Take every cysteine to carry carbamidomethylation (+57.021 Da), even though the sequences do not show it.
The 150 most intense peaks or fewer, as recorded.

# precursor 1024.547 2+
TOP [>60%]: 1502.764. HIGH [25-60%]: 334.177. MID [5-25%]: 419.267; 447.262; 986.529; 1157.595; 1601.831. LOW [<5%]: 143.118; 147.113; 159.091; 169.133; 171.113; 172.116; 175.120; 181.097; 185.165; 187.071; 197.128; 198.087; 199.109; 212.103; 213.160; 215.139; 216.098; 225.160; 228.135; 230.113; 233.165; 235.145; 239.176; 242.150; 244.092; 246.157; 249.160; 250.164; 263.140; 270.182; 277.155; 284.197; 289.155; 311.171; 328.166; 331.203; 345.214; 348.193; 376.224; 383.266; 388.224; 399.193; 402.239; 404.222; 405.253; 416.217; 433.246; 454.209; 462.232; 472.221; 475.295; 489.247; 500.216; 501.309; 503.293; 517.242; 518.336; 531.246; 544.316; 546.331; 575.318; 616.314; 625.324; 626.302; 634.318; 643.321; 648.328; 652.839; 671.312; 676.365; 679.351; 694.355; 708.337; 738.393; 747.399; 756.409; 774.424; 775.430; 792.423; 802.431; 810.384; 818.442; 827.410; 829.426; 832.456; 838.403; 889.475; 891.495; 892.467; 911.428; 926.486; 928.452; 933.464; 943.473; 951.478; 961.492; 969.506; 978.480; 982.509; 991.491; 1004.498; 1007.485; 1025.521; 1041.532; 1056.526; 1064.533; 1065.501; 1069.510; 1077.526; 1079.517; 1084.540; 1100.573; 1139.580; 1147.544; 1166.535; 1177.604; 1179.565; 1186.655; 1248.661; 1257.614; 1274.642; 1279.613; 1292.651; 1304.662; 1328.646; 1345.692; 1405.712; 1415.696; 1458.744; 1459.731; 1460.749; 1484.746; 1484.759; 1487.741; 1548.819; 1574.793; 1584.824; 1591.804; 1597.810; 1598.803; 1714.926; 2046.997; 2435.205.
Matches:
#1 AVYIVPTFGNPGGVTLSEAR [firm]
Calculated monoisotopic mass: 2047.0738 Da | Share of listed intensity explained: 82% | Cleavages seen: 17 of 19 | Stretches of unproven order: A1-V2, S17-E18
Peaks accounted for: 175.120 y1 | 246.157 y2 | 462.232 y4 | 575.318 y5 | 676.365 y6 | 775.430 y7 | 832.456 y8 | 889.475 y9 | 986.529 y10 | 1100.573 y11 | 1157.595 y12 | 1304.662 y13 | 652.839 y13²⁺ | 1405.712 y14 | 1502.764 y15 | 1601.831 y16 | 1714.926 y17 | 171.113 b2 | 334.177 b3 | 447.262 b4 | 546.331 b5 | 891.495 b8 | 969.506 y10-NH3 | 1139.580 y12-H2O | 694.355 y14-H2O²⁺ | 1484.746 y15-H2O | 143.118 a2 | 419.267 a4 | 518.336 a5 | 169.133 VP-CO internal | 181.097 PT-H2O internal | 185.165 IV-CO internal | 197.128 VP internal | 199.109 PT internal | 212.103 NP internal | 213.160 IV internal | 215.139 TL internal | 235.145 VY-CO internal | 249.160 YI-CO internal | 263.140 VY internal | 277.155 YI internal | 311.171 PGGV internal | 376.224 VYI internal | 475.295 VYIV internal | 517.242 PTFGN internal | 172.116 b2 iso1 | 250.164 YI-CO internal iso1

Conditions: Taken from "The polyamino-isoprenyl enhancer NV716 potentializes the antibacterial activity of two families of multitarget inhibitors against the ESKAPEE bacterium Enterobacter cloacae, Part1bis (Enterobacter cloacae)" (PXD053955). Taxonomy: Enterobacter cloacae. Sample details: strain: ATCC 23355; material: cell lysate; extract: streptavidin enrichment of click-labelled proteins. For digestion, trypsin was used. Instrument for these spectra: Q Exactive Plus. The peak lists were processed by MaxQuant, which moves fragments of known charge to their 1+ m/z.